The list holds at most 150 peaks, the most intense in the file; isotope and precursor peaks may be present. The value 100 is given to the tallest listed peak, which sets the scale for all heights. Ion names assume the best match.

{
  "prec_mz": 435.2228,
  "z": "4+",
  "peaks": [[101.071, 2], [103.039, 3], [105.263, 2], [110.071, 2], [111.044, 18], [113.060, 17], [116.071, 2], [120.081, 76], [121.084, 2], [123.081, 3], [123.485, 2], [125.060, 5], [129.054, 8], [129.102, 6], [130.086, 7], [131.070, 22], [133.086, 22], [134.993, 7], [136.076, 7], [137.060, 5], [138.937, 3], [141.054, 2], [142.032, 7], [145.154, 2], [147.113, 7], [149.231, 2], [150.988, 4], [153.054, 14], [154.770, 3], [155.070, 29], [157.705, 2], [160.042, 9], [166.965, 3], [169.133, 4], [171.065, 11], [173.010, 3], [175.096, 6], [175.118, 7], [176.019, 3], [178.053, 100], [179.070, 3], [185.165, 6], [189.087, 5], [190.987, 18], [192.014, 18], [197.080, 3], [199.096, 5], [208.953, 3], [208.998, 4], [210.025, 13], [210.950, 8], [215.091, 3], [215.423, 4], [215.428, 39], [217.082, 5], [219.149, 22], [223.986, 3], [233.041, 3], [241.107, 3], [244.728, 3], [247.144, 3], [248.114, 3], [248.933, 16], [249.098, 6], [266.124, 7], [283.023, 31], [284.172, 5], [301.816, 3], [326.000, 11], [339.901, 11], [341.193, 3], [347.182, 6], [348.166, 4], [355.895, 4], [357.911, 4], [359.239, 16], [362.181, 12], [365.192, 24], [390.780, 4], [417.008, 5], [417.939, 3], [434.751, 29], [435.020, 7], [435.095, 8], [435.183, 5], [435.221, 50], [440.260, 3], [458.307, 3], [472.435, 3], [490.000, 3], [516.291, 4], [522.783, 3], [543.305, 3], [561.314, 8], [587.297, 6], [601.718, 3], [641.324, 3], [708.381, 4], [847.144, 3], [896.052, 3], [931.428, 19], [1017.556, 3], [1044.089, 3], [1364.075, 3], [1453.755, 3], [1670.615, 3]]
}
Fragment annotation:
* 101.071 = a1
* 110.071 = Imm-H
* 120.081 = Imm-F
* 121.084 = Imm-F isotope
* 129.102 = y1-H2O
* 130.086 = y1-NH3
* 147.113 = y1
* 248.114 = b2-H2O
* 249.098 = b2-NH3
* 266.124 = b2
* 284.172 = y2
* 341.193 = y3
* 347.182 = b3-H2O
* 348.166 = b3-NH3
* 365.192 = b3
* 435.221 = prec++++
* 440.260 = y4
* 543.305 = b5-H2O
* 561.314 = b5
* 587.297 = y5
* 708.381 = b6
* 931.428 = y8
Potential peptides:
1. QHVPVFVSEQM[+15.9949]VGHK (99%)
PTMs: oxidation on M11
Molecular formula: C77H120N22O22S
Explained intensity: 26%
Cleavages seen: 10 of 14
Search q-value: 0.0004
Protein: Small ribosomal subunit protein uS19 (rpsS, P73316)
Position in protein: 56-70
Protein's organism: Synechocystis sp.
Order taken from the database: Q1-H2, P4-V5, S8-Q10

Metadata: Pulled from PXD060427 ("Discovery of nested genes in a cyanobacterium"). The sample was sourced from Synechocystis sp. PCC 6803. Sample details: strain: PCC 6803 wild type; material: cells; genotype: wild type carrying rhamnose-inducible FLAG-tagged protein plasmid; medium: CD medium, high-density cultivation; time: 24 h after rhamnose induction; extract: anti-FLAG co-immunoprecipitation eluate. Digestion was done with trypsin. The measurements were made on Q Exactive HF. These are deconvoluted peaks, so an ion of higher charge, the precursor included, can appear at its 1+ m/z.